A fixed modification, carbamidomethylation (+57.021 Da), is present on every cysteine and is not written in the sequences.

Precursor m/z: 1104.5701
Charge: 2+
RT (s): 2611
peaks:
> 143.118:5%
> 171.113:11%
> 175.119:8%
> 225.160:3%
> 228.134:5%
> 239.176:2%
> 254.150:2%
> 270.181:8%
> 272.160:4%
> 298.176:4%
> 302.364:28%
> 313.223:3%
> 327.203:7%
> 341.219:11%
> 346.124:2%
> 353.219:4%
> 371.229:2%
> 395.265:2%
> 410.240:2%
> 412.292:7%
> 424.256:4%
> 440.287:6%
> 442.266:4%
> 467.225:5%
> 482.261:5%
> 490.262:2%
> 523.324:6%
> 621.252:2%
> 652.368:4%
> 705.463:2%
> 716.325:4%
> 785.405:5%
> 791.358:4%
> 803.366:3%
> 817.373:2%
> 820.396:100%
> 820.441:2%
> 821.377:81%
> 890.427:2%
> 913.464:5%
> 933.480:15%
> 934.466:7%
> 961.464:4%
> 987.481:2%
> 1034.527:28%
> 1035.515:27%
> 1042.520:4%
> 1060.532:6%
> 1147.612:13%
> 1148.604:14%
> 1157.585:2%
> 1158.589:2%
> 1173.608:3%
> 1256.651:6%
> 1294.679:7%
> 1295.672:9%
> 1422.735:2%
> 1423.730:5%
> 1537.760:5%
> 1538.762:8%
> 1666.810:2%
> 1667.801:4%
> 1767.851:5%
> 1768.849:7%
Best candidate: VAVGLTEDQFITIPAGQYER as its M+1 isotope (fairly high, 90%)
Modifications: none
Calculated mass: 2206.1270 Da
Matched intensity: 61%
Backbone bonds with an ion: 14 of 19
Order not fixed by the main ion series: V1-A2, P14-Q17, Y18-E19
Assignments:
  143.118 a2
  171.113 b2
  175.119 y1
  228.134 internal-AVG
  254.150 internal-GLT-H2O
  270.181 b3
  272.160 internal-GLT
  327.203 b4
  341.219 internal-AVGL
  346.124 internal-TED
  371.229 internal-VGLT
  412.292 a5
  440.287 b5
  467.225 y3
  490.262 internal-QFIT
  523.324 b6-H2O
  652.368 b7-H2O
  785.405 b8
  803.366 y7-NH3
  820.396 y7
  913.464 b9
  933.480 y8
  1034.527 y9
  1042.520 b10-H2O
  1060.532 b10
  1147.612 y10
  1173.608 b11
  1256.651 b12-H2O
  1294.679 y11
  1295.672 y11 isotope
  1422.735 y12
  1423.730 y12 isotope
  1537.760 y13
  1538.762 y13 isotope
  1666.810 y14
  1667.801 y14 isotope
  1767.851 y15
  1768.849 y15 isotope

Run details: Derived from Legionella pneumophila. The proteins underwent trypsin digestion. Tandem mass spectra were obtained on Q Exactive by means of HCD fragmentation.